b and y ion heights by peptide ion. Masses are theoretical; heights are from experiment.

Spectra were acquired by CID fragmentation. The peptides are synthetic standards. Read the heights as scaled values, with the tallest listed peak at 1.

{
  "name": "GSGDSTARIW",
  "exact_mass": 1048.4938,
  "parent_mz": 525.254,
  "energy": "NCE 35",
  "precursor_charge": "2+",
  "mz_array": [202.082,205.097,317.109,318.181,366.667,367.203,404.141,423.209,424.717,453.227,474.282,496.743,505.189,545.319,576.226,646.367,732.327,733.399,845.411,848.426,905.448,992.480],
  "intensity_array": [0.01,0.51,0.27,0.61,0.05,0.05,0.17,0.13,0.02,0.18,0.41,0.15,0.14,0.61,0.07,0.42,0.77,0.69,1.00,0.07,0.11,0.01],
  "annotation": ["b3","y1","b4","y2","b8^2","y6^2","b5","b9^2","y7^2","y8^2","y3","y9^2","b6","y4","b7","y5","b8","y6","b9","y7","y8","y9"]
}

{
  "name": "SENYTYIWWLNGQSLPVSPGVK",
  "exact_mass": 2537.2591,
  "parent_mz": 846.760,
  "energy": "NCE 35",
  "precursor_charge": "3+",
  "mz_array": [244.147,303.203,331.125,342.208,398.750,400.255,442.266,487.287,494.188,506.295,534.806,586.356,591.828,595.236,648.370,683.409,741.409,758.299,796.493,834.449,871.383,883.525,890.991,972.523,1011.583,1057.463,1068.605,1104.578,1161.599,1182.648,1243.542,1295.732,1356.626,1470.669,1481.811,1655.749,1742.781,1855.865],
  "intensity_array": [0.01,0.01,0.01,0.05,0.02,0.09,0.01,0.10,0.04,0.03,0.02,0.03,0.02,0.05,0.20,0.86,0.78,0.14,0.13,1.00,0.30,0.19,0.28,0.07,0.05,0.26,0.07,0.01,0.03,0.08,0.07,0.01,0.05,0.01,0.01,0.01,0.01,0.02],
  "annotation": ["y5^2","y3","b3","y7^2","y8^2","y4","y9^2","y5","b4","y10^2","y11^2","y6","y12^2","b5","y13^2","y7","y14^2","b6","y8","y15^2","b7","y9","y16^2","y17^2","y10","b8","y11","y19^2","y20^2","y12","b9","y13","b10","b11","y14","b13","b14","b15"]
}

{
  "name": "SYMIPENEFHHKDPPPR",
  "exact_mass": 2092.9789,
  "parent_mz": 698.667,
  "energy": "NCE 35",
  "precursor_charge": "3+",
  "mz_array": [251.103,272.172,291.156,355.203,369.224,382.143,466.277,492.262,495.227,581.304,592.280,624.771,687.339,709.399,721.323,800.387,814.862,835.365,846.458,856.929,911.914,960.441,964.408,983.517,1111.476,1130.585,1248.535,1385.594],
  "intensity_array": [0.09,0.01,0.01,0.02,0.02,0.23,0.75,0.02,0.11,0.03,0.03,0.09,0.05,0.01,0.01,1.00,0.55,0.01,0.01,0.14,0.04,0.03,0.01,0.02,0.01,0.01,0.02,0.01],
  "annotation": ["b2","y2","y5^2","y6^2","y3","b3","y4","y8^2","b4","y5","b5","b10^2","y11^2","y6","b6","y13^2","b13^2","b7","y7","y14^2","b15^2","b16^2","b8","y8","b9","y9","b10","b11"]
}

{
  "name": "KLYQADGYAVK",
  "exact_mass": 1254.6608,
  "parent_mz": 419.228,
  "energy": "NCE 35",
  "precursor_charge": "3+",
  "mz_array": [147.113,159.113,203.128,240.644,242.186,246.181,267.158,269.155,302.676,317.218,326.669,360.190,362.187,388.701,405.250,426.217,470.232,480.282,505.751,507.748,533.308,537.303,555.285,564.290,604.345,652.330,719.372,723.367,776.394,939.457,1010.494],
  "intensity_array": [0.20,0.04,0.01,0.04,0.18,0.16,1.00,0.10,0.81,0.85,0.36,0.63,0.24,0.15,0.43,0.04,0.14,0.12,0.17,0.16,0.68,0.66,0.54,0.10,0.20,0.73,0.04,0.25,0.02,0.01,0.02],
  "annotation": ["y1","y3^2","b3^2","y4^2","b2","y2","b4^2","y5^2","b5^2","y3","y6^2","b6^2","y7^2","b7^2","b3","y8^2","b8^2","y4","b9^2","y9^2","b4","y5","b10^2","y10^2","b5","y6","b6","y7","b7","b8","b9"]
}

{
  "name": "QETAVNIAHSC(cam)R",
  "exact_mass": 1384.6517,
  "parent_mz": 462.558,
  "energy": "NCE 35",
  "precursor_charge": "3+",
  "mz_array": [168.078,175.119,258.108,280.124,315.642,335.150,359.156,372.185,422.182,429.206,430.193,478.740,482.746,514.259,526.262,559.241,564.783,606.277,629.304,630.278,643.305,743.362,756.389,827.426,857.405],
  "intensity_array": [0.01,0.04,0.06,0.05,0.06,0.02,0.01,0.15,0.06,1.00,0.45,0.76,0.02,0.27,0.01,0.11,0.49,0.02,0.10,0.07,0.05,0.02,0.01,0.02,0.01],
  "annotation": ["y2^2","y1","b2","y4^2","y5^2","y2","b3","y6^2","y3","y7^2","b4","y8^2","b9^2","y9^2","b10^2","y4","y10^2","b11^2","y11^2","y5","b6","y6","b7","b8","y7"]
}

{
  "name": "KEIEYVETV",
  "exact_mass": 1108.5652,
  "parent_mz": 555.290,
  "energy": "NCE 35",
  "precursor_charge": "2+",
  "mz_array": [219.134,258.145,332.171,348.177,371.229,381.705,446.227,447.245,496.750,500.271,610.308,663.335,739.351,762.403,852.435,891.446,981.478,992.494],
  "intensity_array": [0.19,0.02,0.02,0.36,0.18,0.94,0.06,0.22,1.00,0.21,0.17,0.23,0.09,0.75,0.01,0.40,0.01,0.24],
  "annotation": ["y2","b2","b5^2","y3","b3","b6^2","b7^2","y4","b8^2","b4","y5","b5","y6","b6","y7","b7","y8","b8"]
}

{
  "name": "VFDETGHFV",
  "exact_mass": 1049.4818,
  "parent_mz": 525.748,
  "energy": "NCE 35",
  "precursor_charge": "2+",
  "mz_array": [230.121,247.144,265.155,345.166,362.171,393.674,402.214,402.680,459.235,467.209,476.214,491.214,560.283,592.261,649.283,689.325,786.342,804.352,933.410,951.421],
  "intensity_array": [0.01,0.28,0.02,0.01,0.11,0.02,0.03,0.03,0.16,0.11,0.09,0.08,0.17,0.05,0.01,0.13,0.09,1.00,0.03,0.09],
  "annotation": ["y4^2","b2","y2","y6^2","b3","b7^2","y3","y7^2","y4","b8^2","y8^2","b4","y5","b5","b6","y6","b7","y7","b8","y8"]
}

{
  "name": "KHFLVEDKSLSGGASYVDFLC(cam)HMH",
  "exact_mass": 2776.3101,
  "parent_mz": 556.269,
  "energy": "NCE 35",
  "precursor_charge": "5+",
  "mz_array": [156.077,176.109,195.407,207.118,209.132,212.592,233.102,252.146,263.660,266.161,282.125,287.117,290.489,292.607,313.195,320.467,333.187,349.149,353.490,362.198,377.716,399.892,407.844,413.230,422.683,424.176,428.903,435.229,436.855,460.534,466.917,480.197,490.596,498.548,499.277,519.607,526.314,527.559,529.731,565.254,584.207,594.264,599.335,611.263,625.382,642.851,645.327,654.779,671.362,675.305,690.297,694.349,697.291,699.872,718.319,718.808,732.044,735.391,747.319,751.342,754.425,778.907,785.388,789.037,790.835,844.359,847.377,860.439,869.452,874.754,890.893,909.973,959.386,967.486,997.547,1012.454,1058.455,1084.579,1097.563,1126.509,1177.578,1197.663,1221.518,1256.585,1284.695,1308.550,1311.628,1341.716],
  "intensity_array": [0.01,0.01,0.01,0.01,0.01,0.01,0.03,0.01,0.05,0.03,0.01,0.03,0.03,0.02,0.15,0.01,0.01,0.05,0.03,0.02,0.07,0.02,0.12,0.08,0.23,0.08,0.06,0.04,0.23,0.08,0.11,0.39,0.18,0.06,0.19,0.17,0.17,0.22,0.60,0.02,0.24,0.03,0.13,0.64,0.13,0.23,0.19,1.00,0.17,0.21,0.18,0.05,0.13,0.32,0.65,0.65,0.03,0.58,0.21,0.13,0.06,0.35,0.07,0.02,0.11,0.08,0.03,0.22,0.05,0.01,0.01,0.01,0.11,0.10,0.01,0.01,0.02,0.01,0.01,0.01,0.01,0.01,0.01,0.01,0.01,0.01,0.01,0.01],
  "annotation": ["y1","b4^3","y4^3","b3^2","b5^3","y3^2","y5^3","b6^3","b4^2","b2","y6^3","y2","b7^3","y4^2","b5^2","y7^3","b8^3","y5^2","y8^3","b9^3","b6^2","b10^3","y9^3","b3","y6^2","y3","b11^3","b7^2","y10^3","y11^3","b13^3","y7^2","b14^3","y13^3","b8^2","b15^3","b4","y14^3","y8^2","y15^3","y4","y16^3","b10^2","y9^2","b5","b11^2","b18^3","y10^2","b12^2","y18^3","y11^2","b19^3","y5","b13^2","y19^3","y12^2","b20^3","b14^2","y13^2","y20^3","b6","b15^2","b21^3","y21^3","y14^2","y6","y15^2","b16^2","b7","b23^3","y16^2","b17^2","y7","b18^2","b8","y18^2","y8","b9","b20^2","y20^2","b21^2","b10","y9","y22^2","b11","y10","b23^2","b12"]
}

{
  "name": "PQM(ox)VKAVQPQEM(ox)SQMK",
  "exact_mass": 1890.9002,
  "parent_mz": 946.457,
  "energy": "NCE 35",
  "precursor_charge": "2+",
  "mz_array": [278.153,373.154,406.212,472.222,493.244,600.317,611.284,640.279,671.354,710.850,760.384,769.322,770.423,833.902,873.405,897.380,898.482,994.433,995.534,1122.492,1123.593,1221.560,1252.635,1292.597,1399.671,1420.692,1486.703,1519.761,1614.761,1666.796],
  "intensity_array": [0.01,0.06,0.02,0.08,0.04,0.13,0.01,0.10,0.10,0.05,0.01,0.09,0.26,0.07,0.06,0.08,0.71,1.00,0.30,0.25,0.15,0.19,0.07,0.36,0.03,0.20,0.01,0.04,0.01,0.01],
  "annotation": ["y2","b3","y3","b4","y4","b5","y10^2","y5","b6","y12^2","y13^2","y6","b7","y14^2","b15^2","y7","b8","y8","b9","y9","b10","y10","b11","y11","b12","y12","b13","y13","b14","y14"]
}

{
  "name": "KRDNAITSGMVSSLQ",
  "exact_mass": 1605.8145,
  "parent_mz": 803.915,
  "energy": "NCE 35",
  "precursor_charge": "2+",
  "mz_array": [260.160,285.203,347.193,400.225,400.230,434.225,472.251,514.273,533.293,585.310,587.306,664.333,674.338,698.394,721.355,730.880,739.867,799.442,886.474,943.496,1022.519,1074.536,1093.556,1173.604,1207.599,1260.636,1322.626,1347.669,1460.753,1478.727],
  "intensity_array": [0.07,0.02,0.02,0.01,0.01,0.03,0.04,0.03,0.32,0.08,0.05,0.13,0.19,0.12,0.33,1.00,0.28,0.01,0.02,0.12,0.21,0.23,0.05,0.03,0.03,0.02,0.04,0.08,0.17,0.03],
  "annotation": ["y2","b2","y3","b7^2","b3","y4","b9^2","b4","y5","b5","b11^2","y6","b13^2","b6","y7","b14^2","y14^2","b7","b8","b9","y10","b10","y11","b11","y12","b12","y13","b13","b14","y14"]
}

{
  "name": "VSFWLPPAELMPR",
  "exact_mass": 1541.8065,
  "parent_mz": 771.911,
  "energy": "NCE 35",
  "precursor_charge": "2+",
  "mz_array": [272.172,334.176,403.212,407.218,455.744,512.286,516.296,520.255,605.326,633.340,645.339,678.860,716.376,722.376,730.392,813.429,827.445,898.482,910.482,1023.566,1027.525,1140.609,1209.645,1271.649,1356.713,1368.702],
  "intensity_array": [0.02,0.01,0.03,0.01,0.03,0.01,0.12,0.03,0.07,0.29,0.01,0.03,0.01,0.01,0.02,0.03,0.01,0.01,1.00,0.09,0.01,0.01,0.01,0.02,0.01,0.01],
  "annotation": ["y2","b3","y3","y7^2","y8^2","y9^2","y4","b4","y10^2","b5","y5","y11^2","y6","y12^2","b6","y7","b7","b8","y8","y9","b9","b10","y10","b11","y11","b12"]
}

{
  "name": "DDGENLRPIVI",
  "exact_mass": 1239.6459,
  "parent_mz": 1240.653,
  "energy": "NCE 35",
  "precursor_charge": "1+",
  "mz_array": [417.125,441.307,531.168,597.408,644.252,710.492,800.353,824.535,897.406,953.578,1010.490,1010.599,1109.559,1125.626],
  "intensity_array": [0.01,0.01,0.01,0.01,0.01,0.02,0.09,0.13,0.05,0.01,1.00,1.00,0.07,0.47],
  "annotation": ["b4","y4","b5","y5","b6","y6","b7","y7","b8","y8","b9","y9","b10","y10"]
}